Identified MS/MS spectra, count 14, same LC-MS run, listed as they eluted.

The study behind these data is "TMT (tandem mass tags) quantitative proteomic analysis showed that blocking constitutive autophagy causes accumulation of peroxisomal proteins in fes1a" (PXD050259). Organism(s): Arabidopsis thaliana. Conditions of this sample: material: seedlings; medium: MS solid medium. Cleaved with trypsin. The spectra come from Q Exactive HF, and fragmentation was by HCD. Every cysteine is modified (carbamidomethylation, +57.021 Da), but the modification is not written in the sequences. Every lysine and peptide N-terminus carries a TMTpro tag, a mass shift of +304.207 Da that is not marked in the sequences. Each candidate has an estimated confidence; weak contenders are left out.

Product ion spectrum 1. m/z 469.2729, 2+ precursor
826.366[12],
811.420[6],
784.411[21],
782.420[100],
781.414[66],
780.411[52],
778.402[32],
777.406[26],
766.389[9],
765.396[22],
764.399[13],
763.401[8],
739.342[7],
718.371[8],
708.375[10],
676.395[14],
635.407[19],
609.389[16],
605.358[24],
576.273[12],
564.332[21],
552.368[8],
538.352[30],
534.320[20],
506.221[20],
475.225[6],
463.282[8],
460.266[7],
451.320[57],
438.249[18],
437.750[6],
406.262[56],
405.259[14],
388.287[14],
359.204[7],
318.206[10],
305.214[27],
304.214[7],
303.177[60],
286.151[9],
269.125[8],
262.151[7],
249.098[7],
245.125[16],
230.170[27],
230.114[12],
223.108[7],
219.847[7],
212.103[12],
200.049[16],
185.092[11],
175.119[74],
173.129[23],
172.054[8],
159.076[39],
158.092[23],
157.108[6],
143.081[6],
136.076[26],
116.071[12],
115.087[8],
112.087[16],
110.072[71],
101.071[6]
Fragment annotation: {"175.119": "y1", "305.214": "tag ion", "605.358": "b4", "158.092": "y1-NH3", "534.320": "b3", "245.125": "y2-NH3", "112.087": "imm. R-NH3", "676.395": "b5", "463.282": "b2", "262.151": "y2", "460.266": "precursor-H2O(2+)", "157.108": "y1-H2O"}
Possible sequences: {"SAAAASR": "90%"}
Monoisotopic mass: 936.5313 Da; Matched intensity: 18%; Backbone bonds with an ion: 5 of 6

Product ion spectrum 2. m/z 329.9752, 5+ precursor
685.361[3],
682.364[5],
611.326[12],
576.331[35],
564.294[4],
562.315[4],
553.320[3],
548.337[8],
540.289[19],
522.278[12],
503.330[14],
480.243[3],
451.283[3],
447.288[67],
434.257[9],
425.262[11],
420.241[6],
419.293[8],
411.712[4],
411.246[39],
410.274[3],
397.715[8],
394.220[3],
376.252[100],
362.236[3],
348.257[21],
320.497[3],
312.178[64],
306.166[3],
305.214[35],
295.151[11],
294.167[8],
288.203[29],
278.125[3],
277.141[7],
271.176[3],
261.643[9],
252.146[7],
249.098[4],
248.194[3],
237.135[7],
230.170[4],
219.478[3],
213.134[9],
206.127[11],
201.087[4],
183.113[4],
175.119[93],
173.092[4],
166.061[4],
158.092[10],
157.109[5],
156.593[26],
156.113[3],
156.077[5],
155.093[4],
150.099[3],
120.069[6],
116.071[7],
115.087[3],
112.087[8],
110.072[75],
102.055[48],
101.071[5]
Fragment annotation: {"175.119": "y1", "110.072": "imm. H", "102.055": "imm. E", "305.214": "tag ion", "288.203": "y2", "158.092": "y1-NH3", "112.087": "imm. R-NH3", "420.241": "b1", "157.109": "y1-H2O", "101.071": "imm. Q", "411.712": "b5(2+)", "271.176": "y2-NH3", "480.243": "b6(2+)", "685.361": "b4", "320.497": "b6(3+)"}
Possible sequences: {"DAHGHHAQEALR": "98%"}
Monoisotopic mass: 1644.8405 Da; Matched intensity: 35%; Backbone bonds with an ion: 6 of 11

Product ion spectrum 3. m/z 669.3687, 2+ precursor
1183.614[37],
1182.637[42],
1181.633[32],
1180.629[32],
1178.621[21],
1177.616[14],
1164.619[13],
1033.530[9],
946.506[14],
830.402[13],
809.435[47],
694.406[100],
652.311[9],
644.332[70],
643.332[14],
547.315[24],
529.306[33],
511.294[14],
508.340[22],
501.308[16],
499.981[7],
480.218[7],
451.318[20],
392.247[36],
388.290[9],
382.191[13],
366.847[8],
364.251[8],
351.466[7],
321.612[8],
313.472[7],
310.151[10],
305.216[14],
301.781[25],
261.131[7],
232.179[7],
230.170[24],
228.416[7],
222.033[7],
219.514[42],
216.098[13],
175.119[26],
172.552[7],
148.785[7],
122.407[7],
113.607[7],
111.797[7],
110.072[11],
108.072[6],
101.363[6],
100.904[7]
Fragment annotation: {"694.406": "y4", "644.332": "b3", "809.435": "y5", "392.247": "b1", "529.306": "b2", "508.340": "y2", "451.318": "y1", "501.308": "a2", "305.216": "tag ion", "946.506": "y6", "511.294": "b2-H2O", "830.402": "b5", "110.072": "imm. H", "364.251": "a1"}
Possible sequences: {"SHDGEGK": "95%"}
Monoisotopic mass: 1336.7232 Da; Matched intensity: 44%; Backbone bonds with an ion: 5 of 6

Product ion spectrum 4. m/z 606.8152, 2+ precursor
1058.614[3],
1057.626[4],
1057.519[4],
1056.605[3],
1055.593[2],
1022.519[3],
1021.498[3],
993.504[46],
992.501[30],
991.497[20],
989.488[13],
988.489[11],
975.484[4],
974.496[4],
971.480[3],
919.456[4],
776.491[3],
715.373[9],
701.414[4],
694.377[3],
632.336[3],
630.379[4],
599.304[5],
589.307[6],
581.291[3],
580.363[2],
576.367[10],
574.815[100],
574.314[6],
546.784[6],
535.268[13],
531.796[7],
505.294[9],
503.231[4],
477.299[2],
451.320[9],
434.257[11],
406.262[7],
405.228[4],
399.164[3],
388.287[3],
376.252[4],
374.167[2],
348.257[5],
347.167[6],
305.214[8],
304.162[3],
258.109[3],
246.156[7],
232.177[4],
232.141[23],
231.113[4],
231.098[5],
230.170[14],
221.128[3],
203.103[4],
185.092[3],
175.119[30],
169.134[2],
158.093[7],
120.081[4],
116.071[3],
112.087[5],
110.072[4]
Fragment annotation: {"574.815": "precursor-CH4SO(2+)", "175.119": "y1", "434.257": "b1", "715.373": "y7-CH4SO", "305.214": "tag ion", "406.262": "a1", "158.093": "y1-NH3", "112.087": "imm. R-NH3", "701.414": "b4-CH4SO", "630.379": "b3-CH4SO", "581.291": "b2", "694.377": "b3", "632.336": "y6", "304.162": "y2", "374.167": "y3-NH3"}
Possible sequences: {"EM(+15.99)IAGSER": "90%"}
Monoisotopic mass: 1211.6141 Da; Matched intensity: 36%; Backbone bonds with an ion: 5 of 7

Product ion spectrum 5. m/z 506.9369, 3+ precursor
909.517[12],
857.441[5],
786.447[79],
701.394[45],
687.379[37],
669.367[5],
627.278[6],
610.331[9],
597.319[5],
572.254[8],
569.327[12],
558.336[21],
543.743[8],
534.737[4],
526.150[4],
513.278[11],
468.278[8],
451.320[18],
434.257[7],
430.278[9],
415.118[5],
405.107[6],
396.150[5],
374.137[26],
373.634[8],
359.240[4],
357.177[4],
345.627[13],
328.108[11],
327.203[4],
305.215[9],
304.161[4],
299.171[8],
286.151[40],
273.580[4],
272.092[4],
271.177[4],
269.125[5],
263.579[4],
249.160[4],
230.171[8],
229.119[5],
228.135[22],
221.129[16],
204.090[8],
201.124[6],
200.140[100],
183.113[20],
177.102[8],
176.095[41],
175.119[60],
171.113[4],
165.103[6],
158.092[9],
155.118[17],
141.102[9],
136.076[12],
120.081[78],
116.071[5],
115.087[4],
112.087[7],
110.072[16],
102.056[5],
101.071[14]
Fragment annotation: {"175.119": "y1", "136.076": "imm. Y", "569.327": "b2", "513.278": "y5", "158.092": "y1-NH3", "610.331": "y6", "305.215": "tag ion", "468.278": "b1", "112.087": "imm. R-NH3", "165.103": "y3(2+)", "102.056": "imm. E"}
Possible sequences: {"YTPENPPSGPR": "90%"}
Monoisotopic mass: 1517.7799 Da; Matched intensity: 15%; Backbone bonds with an ion: 6 of 10

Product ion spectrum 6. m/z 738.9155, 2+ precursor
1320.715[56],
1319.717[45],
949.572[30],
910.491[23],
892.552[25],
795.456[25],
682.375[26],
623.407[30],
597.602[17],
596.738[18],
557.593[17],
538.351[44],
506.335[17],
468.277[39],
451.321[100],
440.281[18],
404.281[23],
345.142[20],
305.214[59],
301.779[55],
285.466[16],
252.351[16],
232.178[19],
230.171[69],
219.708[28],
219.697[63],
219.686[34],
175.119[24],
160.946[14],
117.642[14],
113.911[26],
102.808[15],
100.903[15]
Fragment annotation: {"451.321": "y1", "305.214": "tag ion", "538.351": "y2", "468.277": "b1", "682.375": "b3", "795.456": "y4", "910.491": "y5", "345.142": "EQS internal", "440.281": "a1"}
Possible sequences: {"YVDEQSK": "98%"}
Monoisotopic mass: 1475.8117 Da; Matched intensity: 34%; Backbone bonds with an ion: 5 of 6

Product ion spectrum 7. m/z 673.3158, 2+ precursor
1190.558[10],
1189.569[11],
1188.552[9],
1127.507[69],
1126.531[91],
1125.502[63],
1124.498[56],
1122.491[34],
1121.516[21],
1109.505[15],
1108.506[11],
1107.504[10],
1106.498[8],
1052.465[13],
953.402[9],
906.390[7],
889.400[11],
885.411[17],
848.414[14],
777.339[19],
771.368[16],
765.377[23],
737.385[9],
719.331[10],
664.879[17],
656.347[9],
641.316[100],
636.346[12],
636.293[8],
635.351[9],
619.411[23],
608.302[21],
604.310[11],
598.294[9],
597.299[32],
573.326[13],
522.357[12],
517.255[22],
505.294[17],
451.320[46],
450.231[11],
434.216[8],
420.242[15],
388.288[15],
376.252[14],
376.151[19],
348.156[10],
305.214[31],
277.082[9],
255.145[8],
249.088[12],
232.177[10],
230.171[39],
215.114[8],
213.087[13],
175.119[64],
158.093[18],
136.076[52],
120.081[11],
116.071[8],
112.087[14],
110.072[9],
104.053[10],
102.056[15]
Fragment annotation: {"641.316": "precursor-CH4SO(2+)", "175.119": "y1", "305.214": "tag ion", "765.377": "b4", "517.255": "y5-CH4SO", "777.339": "y7-CH4SO", "158.093": "y1-NH3", "505.294": "b2", "102.056": "imm. E", "848.414": "b5-CH4SO", "112.087": "imm. R-NH3", "376.252": "b1", "104.053": "imm. M", "737.385": "a4", "215.114": "y2-NH3", "434.216": "y4"}
Possible sequences: {"AEMEM(+15.99)MAGR": "85%", "AEMEMM(+15.99)AGR": "5%"}
Localization is not certain.
Monoisotopic mass: 1344.6161 Da; Matched intensity: 29%; Backbone bonds with an ion: 5 of 8

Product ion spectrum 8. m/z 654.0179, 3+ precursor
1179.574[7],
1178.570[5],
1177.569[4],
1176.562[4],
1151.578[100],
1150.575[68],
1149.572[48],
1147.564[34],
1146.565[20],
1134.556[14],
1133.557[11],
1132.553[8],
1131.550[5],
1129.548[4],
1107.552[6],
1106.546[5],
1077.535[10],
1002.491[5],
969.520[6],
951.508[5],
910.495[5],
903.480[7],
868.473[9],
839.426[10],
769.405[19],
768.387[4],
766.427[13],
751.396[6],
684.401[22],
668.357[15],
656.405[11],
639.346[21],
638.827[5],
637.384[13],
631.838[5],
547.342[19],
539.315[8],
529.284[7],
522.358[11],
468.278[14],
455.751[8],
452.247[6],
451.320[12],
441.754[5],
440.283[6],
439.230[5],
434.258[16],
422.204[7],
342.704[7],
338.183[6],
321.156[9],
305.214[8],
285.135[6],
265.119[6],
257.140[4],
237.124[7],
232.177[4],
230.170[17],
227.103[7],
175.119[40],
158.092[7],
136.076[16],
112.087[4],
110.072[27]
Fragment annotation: {"110.072": "imm. H", "684.401": "b3", "547.342": "b2", "434.258": "b1", "766.427": "y4", "637.384": "y3", "451.320": "y1", "522.358": "y2", "656.405": "a3", "305.214": "tag ion", "455.751": "b5(2+)", "342.704": "b3(2+)", "529.284": "b6(2+)", "903.480": "y5", "452.247": "y5(2+)", "910.495": "b5", "638.827": "y8(2+)"}
Possible sequences: {"ELHPEFHEDAK": "99%"}
Monoisotopic mass: 1959.0347 Da; Matched intensity: 24%; Backbone bonds with an ion: 9 of 10
Likely interfering peptide: YAETVTYR [z=2] - y1 175.119, y2 338.183, y3 439.230, b2 539.315, y5 639.346, b3 668.357, y6 768.387, b4 769.405, y7 839.426, b5 868.473, b6 969.520

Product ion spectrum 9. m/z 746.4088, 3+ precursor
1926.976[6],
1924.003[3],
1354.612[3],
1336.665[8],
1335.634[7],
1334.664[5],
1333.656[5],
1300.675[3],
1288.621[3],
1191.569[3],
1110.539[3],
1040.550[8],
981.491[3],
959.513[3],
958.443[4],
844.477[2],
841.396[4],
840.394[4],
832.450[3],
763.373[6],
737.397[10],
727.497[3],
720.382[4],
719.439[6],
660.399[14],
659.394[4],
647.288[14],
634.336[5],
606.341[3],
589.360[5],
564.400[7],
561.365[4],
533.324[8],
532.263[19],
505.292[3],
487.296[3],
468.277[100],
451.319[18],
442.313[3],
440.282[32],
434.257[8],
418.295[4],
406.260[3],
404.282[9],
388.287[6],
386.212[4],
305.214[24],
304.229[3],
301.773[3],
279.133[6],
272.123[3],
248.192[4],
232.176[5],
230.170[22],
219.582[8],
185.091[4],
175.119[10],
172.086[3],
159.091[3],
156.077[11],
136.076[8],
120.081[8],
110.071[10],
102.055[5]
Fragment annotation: {"305.214": "tag ion", "451.319": "y1", "120.081": "imm. F", "434.257": "b1", "763.373": "b4", "102.055": "imm. E", "634.336": "b3", "406.260": "a1", "1110.539": "b7", "1354.612": "b9", "505.292": "b2", "981.491": "b6", "442.313": "y2(2+)", "606.341": "a3"}
Possible sequences: {"EAEEFAEEDKK": "90%"}
Monoisotopic mass: 2236.2045 Da; Matched intensity: 18%; Backbone bonds with an ion: 8 of 10

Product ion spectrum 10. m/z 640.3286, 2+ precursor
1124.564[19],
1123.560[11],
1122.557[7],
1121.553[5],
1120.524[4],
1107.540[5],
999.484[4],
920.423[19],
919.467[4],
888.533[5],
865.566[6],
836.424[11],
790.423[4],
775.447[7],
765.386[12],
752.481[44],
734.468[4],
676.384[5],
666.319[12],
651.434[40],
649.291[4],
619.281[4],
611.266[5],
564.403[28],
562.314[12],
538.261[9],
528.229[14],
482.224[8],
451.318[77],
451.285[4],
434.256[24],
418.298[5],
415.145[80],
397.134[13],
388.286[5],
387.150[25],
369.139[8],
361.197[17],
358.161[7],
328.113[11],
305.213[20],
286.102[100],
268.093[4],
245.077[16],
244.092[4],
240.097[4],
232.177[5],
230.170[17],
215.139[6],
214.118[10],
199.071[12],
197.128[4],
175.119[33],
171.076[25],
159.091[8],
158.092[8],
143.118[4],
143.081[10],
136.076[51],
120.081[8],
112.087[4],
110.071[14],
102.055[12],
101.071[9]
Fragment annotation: {"175.119": "y1", "305.213": "tag ion", "361.197": "y2", "102.055": "imm. E", "158.092": "y1-NH3", "159.091": "imm. W", "418.298": "b1", "112.087": "imm. R-NH3", "619.281": "y4", "919.467": "b5", "790.423": "b4"}
Possible sequences: {"LNEEEWR": "85%"}
Monoisotopic mass: 1278.6529 Da; Matched intensity: 12%; Backbone bonds with an ion: 5 of 6

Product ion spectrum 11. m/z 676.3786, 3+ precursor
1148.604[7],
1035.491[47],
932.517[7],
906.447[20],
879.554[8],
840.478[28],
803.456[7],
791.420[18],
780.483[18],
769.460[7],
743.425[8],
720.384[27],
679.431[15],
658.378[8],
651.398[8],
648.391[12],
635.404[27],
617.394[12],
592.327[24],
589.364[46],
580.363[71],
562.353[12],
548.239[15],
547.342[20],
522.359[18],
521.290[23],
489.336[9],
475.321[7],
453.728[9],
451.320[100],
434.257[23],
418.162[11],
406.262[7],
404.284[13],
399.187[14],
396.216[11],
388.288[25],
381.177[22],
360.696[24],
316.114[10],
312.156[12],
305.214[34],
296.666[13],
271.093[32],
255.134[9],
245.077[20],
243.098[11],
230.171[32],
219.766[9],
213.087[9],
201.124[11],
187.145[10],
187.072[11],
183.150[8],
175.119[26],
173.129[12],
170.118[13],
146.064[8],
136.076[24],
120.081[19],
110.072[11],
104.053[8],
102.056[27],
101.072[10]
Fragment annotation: {"451.320": "y1", "580.363": "y2", "1035.491": "b7", "305.214": "tag ion", "102.056": "imm. E", "720.384": "b4", "592.327": "b3", "521.290": "b2", "906.447": "b6", "780.483": "y4", "791.420": "b5", "679.431": "y3", "562.353": "y2-H2O", "316.114": "ADE internal", "101.072": "imm. Q", "879.554": "y5", "406.262": "b1"}
Possible sequences: {"TDAQADEIVTVEK": "99%"}
Monoisotopic mass: 2026.1079 Da; Matched intensity: 40%; Backbone bonds with an ion: 12 of 12

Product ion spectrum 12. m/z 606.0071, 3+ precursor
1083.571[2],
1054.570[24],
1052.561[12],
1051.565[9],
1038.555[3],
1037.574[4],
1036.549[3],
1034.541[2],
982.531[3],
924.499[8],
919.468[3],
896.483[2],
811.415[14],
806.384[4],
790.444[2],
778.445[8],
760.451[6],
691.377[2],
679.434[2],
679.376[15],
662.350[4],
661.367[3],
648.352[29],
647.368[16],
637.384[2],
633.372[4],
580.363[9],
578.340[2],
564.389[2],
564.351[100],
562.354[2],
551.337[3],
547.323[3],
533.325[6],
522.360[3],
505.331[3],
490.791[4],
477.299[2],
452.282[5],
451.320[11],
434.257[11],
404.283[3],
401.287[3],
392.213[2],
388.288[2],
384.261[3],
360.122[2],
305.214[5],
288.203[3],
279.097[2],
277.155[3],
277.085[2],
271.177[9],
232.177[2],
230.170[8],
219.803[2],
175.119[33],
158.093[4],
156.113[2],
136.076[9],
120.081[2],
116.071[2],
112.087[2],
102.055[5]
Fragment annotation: {"647.368": "b3", "451.320": "y1", "580.363": "y2", "760.451": "b4", "102.055": "imm. E", "305.214": "tag ion", "1038.555": "y6-H2O", "404.283": "b1", "679.434": "y3", "562.354": "y2-H2O"}
Possible sequences: {"VQDIM(+15.99)ETVEK": "90%"}
Monoisotopic mass: 1814.9945 Da; Matched intensity: 14%; Backbone bonds with an ion: 6 of 9
Likely interfering peptide: EVDYLLR [z=2] - y1 175.119, y2 288.203, y3 401.287, b2 533.325, y4 564.351, b3 648.352, y5 679.376, y6 778.445, b4 811.415, b5 924.499

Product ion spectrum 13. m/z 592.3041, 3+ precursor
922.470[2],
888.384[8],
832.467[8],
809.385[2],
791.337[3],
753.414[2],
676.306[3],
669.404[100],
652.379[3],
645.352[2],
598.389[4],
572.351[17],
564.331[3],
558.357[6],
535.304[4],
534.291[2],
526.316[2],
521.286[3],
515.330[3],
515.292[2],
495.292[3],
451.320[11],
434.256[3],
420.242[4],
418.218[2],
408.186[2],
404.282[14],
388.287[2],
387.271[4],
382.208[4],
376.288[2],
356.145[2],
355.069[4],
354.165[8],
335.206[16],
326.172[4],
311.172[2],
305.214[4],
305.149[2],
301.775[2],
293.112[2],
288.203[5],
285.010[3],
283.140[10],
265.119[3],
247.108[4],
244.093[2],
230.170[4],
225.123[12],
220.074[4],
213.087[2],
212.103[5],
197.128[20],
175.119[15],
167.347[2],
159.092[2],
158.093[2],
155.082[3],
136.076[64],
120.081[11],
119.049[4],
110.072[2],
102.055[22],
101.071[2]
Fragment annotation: {"102.055": "imm. E", "175.119": "y1", "404.282": "b1", "888.384": "y7", "558.357": "b3", "305.214": "tag ion", "676.306": "y5", "791.337": "y6", "158.093": "y1-NH3", "376.288": "a1", "159.092": "imm. W", "418.218": "y3"}
Possible sequences: {"VPGLSEPDEEGWR": "90%"}
Monoisotopic mass: 1773.8858 Da; Matched intensity: 18%; Backbone bonds with an ion: 7 of 12

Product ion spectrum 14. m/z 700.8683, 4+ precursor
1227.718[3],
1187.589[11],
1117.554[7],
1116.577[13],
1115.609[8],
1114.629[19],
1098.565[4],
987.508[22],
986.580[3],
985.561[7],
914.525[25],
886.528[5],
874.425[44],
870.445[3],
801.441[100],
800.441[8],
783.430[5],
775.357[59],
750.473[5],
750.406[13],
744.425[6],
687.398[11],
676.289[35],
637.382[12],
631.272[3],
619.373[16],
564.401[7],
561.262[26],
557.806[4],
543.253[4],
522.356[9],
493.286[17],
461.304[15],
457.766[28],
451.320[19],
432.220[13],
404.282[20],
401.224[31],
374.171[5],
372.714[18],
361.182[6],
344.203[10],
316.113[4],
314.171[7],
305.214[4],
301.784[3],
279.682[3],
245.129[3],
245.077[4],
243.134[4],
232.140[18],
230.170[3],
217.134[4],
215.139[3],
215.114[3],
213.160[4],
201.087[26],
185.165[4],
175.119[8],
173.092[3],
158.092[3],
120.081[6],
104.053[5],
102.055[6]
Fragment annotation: {"404.282": "b1", "451.320": "y1", "619.373": "b3", "750.406": "b4", "637.382": "y3", "522.356": "y2", "102.055": "imm. E", "120.081": "imm. F", "104.053": "imm. M", "750.473": "y4", "305.214": "tag ion"}
Possible sequences: {"VSQMIEDAEPFEGEALLDAK": "90%"}
Monoisotopic mass: 2799.4498 Da; Matched intensity: 14%; Backbone bonds with an ion: 7 of 19